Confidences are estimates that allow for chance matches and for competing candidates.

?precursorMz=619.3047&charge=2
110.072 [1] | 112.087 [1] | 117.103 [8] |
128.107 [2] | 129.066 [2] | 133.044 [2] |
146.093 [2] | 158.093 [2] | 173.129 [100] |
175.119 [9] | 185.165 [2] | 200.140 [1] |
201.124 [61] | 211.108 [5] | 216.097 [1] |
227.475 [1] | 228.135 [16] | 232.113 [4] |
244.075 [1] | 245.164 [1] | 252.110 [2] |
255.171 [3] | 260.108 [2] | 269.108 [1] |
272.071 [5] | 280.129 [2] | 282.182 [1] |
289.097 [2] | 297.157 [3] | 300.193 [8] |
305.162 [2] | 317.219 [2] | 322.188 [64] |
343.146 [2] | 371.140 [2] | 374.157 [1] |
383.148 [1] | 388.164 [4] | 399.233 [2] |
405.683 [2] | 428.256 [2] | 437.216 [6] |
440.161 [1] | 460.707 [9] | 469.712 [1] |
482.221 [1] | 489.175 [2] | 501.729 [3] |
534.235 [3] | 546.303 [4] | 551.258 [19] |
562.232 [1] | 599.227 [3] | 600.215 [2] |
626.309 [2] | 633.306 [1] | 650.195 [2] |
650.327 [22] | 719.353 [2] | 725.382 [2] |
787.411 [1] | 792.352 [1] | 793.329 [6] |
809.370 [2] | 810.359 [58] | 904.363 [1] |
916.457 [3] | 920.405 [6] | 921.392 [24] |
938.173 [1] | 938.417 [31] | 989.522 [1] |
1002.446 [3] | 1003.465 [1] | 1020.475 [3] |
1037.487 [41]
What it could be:
1. SIVQC(cam)VNDFR (confidence 99%)
Calculated monoisotopic mass: 1236.5921 Da
Share of listed intensity explained: 85%
Cleavages seen: 8 of 9
Organism: Homo sapiens
Order not shown by the fragments: S1-I2
Assigned peaks: 175.119 y1, 322.188 y2, 437.216 y3, 551.258 y4, 650.327 y5, 810.359 y6, 405.683 y6(2+), 938.417 y7, 469.712 y7(2+), 1037.487 y8, 201.124 b2, 300.193 b3, 428.256 b4, 158.093 y1-NH3, 305.162 y2-NH3, 534.235 y4-NH3, 633.306 y5-NH3, 792.352 y6-H2O, 793.329 y6-NH3, 920.405 y7-H2O, 921.392 y7-NH3, 460.707 y7-H2O(2+), 282.182 b3-H2O, 173.129 a2, 200.140 internal VQ-CO, 228.135 internal VQ, 232.113 internal C(cam)V-CO, 260.108 internal C(cam)V, 289.097 internal QC(cam), 388.164 internal VQC(cam), 489.175 internal C(cam)VND, 112.087 Imm-R-NH3, 133.044 Imm-C(cam)

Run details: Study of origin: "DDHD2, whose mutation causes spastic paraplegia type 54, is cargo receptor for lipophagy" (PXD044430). Species sampled: Homo sapiens. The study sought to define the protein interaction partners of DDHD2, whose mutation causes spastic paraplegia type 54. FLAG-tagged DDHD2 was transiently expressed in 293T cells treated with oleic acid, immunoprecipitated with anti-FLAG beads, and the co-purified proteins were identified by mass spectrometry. 293T cells transfected with FLAG-DDHD2, treated 24 h with oleic acid, lysed in NP-40; anti-FLAG immunoprecipitation, FLAG peptide elution; LC-MS/MS on Orbitrap Fusion Lumos. Experimental condition: strain: 293T; material: cell lysate; genotype: FLAG-DDHD2 overexpression; treatment: oleic acid; extract: anti-FLAG immunoprecipitation. Protein digestion was performed with trypsin. Data were collected with HCD fragmentation on Orbitrap Fusion Lumos.